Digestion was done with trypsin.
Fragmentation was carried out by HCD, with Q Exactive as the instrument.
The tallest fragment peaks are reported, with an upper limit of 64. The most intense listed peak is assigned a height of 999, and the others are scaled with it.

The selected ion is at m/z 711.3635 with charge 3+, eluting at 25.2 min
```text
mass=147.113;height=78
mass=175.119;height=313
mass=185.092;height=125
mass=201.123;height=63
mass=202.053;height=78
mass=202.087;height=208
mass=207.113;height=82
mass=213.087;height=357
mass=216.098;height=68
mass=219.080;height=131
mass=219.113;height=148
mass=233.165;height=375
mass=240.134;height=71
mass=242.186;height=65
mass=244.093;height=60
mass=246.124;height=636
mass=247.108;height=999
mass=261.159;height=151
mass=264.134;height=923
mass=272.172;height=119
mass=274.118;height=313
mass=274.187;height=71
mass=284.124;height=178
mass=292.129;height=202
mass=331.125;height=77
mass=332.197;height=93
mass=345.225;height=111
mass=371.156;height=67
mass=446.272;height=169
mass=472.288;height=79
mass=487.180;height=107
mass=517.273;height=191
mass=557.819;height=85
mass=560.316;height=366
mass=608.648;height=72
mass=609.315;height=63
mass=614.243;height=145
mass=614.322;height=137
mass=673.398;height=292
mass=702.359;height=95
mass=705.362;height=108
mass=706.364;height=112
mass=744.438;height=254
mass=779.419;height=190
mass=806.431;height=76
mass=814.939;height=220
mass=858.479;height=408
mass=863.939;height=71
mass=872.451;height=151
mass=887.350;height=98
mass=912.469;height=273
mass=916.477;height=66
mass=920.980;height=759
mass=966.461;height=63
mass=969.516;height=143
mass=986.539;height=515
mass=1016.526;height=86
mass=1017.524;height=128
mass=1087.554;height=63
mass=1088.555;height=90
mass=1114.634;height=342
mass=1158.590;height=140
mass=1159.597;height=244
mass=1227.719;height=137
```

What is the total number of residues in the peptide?
Residue count: 19.

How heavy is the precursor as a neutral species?
2131.069 Da, from (m/z − 1.00728) × 3.

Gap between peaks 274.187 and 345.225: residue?
Gap of 71.038 observed, consistent with residue mass 71.037 for alanine (A).

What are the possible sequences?
QYPDASNELKQNALNTAVR
Confidence in the match: high, 99%

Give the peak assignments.
175.119 = y1, 185.092 = PD-CO internal, 213.087 = PD internal, 216.098 = NT internal, 242.186 = LK internal, 244.093 = NE internal, 264.134 = a2, 274.118 = b2-H2O, 274.187 = y2, 284.124 = PDA internal, 292.129 = b2, 331.125 = SNE internal, 345.225 = y3, 371.156 = PDAS internal, 446.272 = y4, 487.180 = b4-NH3, 557.819 = y10²⁺, 560.316 = y5, 614.243 = PDASNE internal, 614.322 = y17³⁺, 673.398 = y6, 705.362 = prec-H2O³⁺, 744.438 = y7, 779.419 = y14²⁺, 806.431 = y15-NH3²⁺, 814.939 = y15²⁺, 858.479 = y8, 863.939 = y16-NH3²⁺, 872.451 = y16²⁺, 887.350 = b8-H2O, 912.469 = y17-NH3²⁺, 920.980 = y17²⁺, 969.516 = y9-NH3, 986.539 = y9, 1114.634 = y10, 1227.719 = y11